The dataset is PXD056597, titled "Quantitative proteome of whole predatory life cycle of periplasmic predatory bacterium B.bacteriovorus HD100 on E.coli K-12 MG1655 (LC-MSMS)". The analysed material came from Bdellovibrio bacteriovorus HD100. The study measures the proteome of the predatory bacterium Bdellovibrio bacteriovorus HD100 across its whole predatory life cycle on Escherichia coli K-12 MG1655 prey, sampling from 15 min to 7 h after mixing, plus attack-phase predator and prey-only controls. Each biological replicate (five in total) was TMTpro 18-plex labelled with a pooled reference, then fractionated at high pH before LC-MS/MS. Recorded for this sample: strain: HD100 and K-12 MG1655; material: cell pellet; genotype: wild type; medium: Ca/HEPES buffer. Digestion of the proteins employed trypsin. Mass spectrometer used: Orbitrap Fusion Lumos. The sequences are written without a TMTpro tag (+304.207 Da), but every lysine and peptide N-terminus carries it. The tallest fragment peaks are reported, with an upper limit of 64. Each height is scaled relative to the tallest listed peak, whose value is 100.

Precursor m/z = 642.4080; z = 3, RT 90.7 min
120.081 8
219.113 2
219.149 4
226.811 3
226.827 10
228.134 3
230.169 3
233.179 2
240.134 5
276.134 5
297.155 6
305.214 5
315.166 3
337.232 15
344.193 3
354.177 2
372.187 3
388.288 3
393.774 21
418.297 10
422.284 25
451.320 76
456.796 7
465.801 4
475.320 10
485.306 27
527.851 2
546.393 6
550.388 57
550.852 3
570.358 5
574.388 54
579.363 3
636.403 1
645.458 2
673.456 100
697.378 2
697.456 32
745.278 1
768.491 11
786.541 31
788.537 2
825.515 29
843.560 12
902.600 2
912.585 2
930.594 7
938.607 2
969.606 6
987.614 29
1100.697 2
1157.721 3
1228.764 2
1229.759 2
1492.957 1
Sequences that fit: {"IGVVLGSGLGAFVK": "99%"}
PTMs: only the fixed ones | Elemental formula: C78[13C]14H155N17[15N]4O22 | Matched intensity: 76% | Bonds covered: 13 of 13 | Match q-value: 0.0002 | Observed mass: 1924.202 Da | Order not shown by the fragments: none
What each peak is:
120.081 8 Imm-F
219.113 2 internal AF
219.149 4 unassigned
226.811 3 unassigned
226.827 10 unassigned
228.134 3 internal GLG
230.169 3 unassigned
233.179 2 unassigned
240.134 5 unassigned
276.134 5 internal GAF
297.155 6 unassigned
305.214 5 tag ion
315.166 3 internal LGSG
337.232 15 unassigned
344.193 3 unassigned
354.177 2 unassigned
372.187 3 unassigned
388.288 3 unassigned
393.774 21 unassigned
418.297 10 b1
422.284 25 unassigned
451.320 76 y1
456.796 7 unassigned
465.801 4 unassigned
475.320 10 b2
485.306 27 unassigned
527.851 2 unassigned
546.393 6 a3
550.388 57 y2
550.852 3 unassigned
570.358 5 unassigned
574.388 54 b3
579.363 3 unassigned
636.403 1 prec-18^3+
645.458 2 a4
673.456 100 b4
697.378 2 unassigned
697.456 32 y3
745.278 1 unassigned
768.491 11 y4
786.541 31 b5
788.537 2 unassigned
825.515 29 y5
843.560 12 b6
902.600 2 a7
912.585 2 b7-18
930.594 7 b7
938.607 2 y6
969.606 6 b8-18
987.614 29 b8
1100.697 2 b9
1157.721 3 b10
1228.764 2 b11
1229.759 2 b11 13C
1492.957 1 unassigned